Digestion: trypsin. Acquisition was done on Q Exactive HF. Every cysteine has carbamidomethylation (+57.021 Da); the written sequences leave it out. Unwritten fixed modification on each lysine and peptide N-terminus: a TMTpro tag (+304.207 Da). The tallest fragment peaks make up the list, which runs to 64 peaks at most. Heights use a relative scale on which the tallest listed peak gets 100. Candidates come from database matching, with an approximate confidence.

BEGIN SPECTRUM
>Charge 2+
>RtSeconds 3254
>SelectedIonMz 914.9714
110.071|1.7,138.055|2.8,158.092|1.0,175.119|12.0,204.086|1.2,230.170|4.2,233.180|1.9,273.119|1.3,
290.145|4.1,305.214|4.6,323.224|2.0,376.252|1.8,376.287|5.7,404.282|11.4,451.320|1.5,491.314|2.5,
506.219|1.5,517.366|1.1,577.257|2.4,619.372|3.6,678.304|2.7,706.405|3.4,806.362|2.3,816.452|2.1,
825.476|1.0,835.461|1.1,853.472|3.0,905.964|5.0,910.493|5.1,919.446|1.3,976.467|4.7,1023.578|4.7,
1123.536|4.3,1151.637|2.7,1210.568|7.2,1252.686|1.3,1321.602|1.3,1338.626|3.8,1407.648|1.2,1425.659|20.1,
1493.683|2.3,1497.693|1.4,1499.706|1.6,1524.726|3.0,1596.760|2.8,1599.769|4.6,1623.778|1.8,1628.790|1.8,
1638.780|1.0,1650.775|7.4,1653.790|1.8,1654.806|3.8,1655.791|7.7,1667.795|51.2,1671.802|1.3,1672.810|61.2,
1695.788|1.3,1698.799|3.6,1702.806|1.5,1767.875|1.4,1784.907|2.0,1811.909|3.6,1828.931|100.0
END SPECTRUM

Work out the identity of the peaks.
y1 +R at 175.119; y2 +D at 290.145; y4 +SE at 506.219; y5 +A at 577.257; y6 +T at 678.304; y7 +Q at 806.362; y8 +L at 919.446; y9 +G at 976.467; y10 +F at 1123.536; y11 +S at 1210.568; y12 +Q at 1338.626; y13 +S at 1425.659; b1 +V at 404.282; b2 +S at 491.314; b3 +Q at 619.372; b4 +S at 706.405; b5 +F at 853.472; b6 +G at 910.493; b7 +L at 1023.578; b8 +Q at 1151.637; b9 +T at 1252.686; y1-NH3 at 158.092; y2-NH3 at 273.119; y12-NH3 at 1321.602; y13-H2O at 1407.648; b5-H2O at 835.461; a1 at 376.287; a5 at 825.476; precursor-H2O^2 at 905.964; precursor at 1828.931; intact tag at 305.214

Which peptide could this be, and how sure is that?
VSQSFGLQTASEDR
Est. probability: 0.99
Alternative assignments: n/a

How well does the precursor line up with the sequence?
Theoretical m/z 914.9716; mass error -0.3 ppm.

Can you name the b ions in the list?
b1, b2, b3, b4, b5, b6, b7, b8 and b9.